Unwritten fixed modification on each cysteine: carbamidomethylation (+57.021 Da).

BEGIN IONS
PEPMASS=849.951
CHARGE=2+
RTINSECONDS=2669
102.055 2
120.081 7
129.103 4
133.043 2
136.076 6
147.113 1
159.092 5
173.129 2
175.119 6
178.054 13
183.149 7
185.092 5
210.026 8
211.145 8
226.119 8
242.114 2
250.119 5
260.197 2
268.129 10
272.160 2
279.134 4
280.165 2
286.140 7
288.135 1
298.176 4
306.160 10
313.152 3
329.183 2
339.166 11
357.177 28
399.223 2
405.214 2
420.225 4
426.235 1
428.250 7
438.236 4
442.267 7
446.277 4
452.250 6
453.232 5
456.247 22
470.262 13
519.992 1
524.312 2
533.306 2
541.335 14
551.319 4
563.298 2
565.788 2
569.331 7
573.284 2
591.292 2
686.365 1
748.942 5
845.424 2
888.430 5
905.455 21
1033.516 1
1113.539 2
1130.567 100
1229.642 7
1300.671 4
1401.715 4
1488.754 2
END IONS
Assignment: LPSTAVPQPPLYEMR
Posterior probability: 0.99
Other candidates: none found
Modifications: none; Theoretical neutral mass: 1697.8811 Da; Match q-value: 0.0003; Precursor neutral mass: 1697.887 Da; Stretches of unproven order: L1-P2, P9-E13
Fragment ions: 102.055: imm. E, 136.076: imm. Y, 175.119: y1+, 183.149: a2+, 185.092: int(PS), 211.145: b2+, 226.119: int(PQ), 268.129: int(PST-H2O), 272.160: int(TAV), 280.165: b3-H2O+, 286.140: int(PST), 298.176: b3+, 306.160: y2+, 357.177: int(PSTA), 399.223: b4+, 420.225: int(PQPP), 442.267: a5+, 452.250: b5-H2O+, 453.232: y7++, 456.247: int(PSTAV), 470.262: b5+, 533.306: int(PQPPL), 541.335: a6+, 551.319: b6-H2O+, 565.788: y9++, 569.331: b6+, 888.430: y7-NH3+, 905.455: y7+, 1033.516: y8+, 1113.539: y9-NH3+, 1130.567: y9+, 1229.642: y10+, 1300.671: y11+, 1401.715: y12+, 1488.754: y13+

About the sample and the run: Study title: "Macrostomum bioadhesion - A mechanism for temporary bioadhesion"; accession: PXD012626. The sample was sourced from Macrostomum lignano. The sample: strain: DV1; material: tail tissue; extract: deglycosylated. enzyme=trypsin. Fragmentation by HCD; spectra measured on Q Exactive.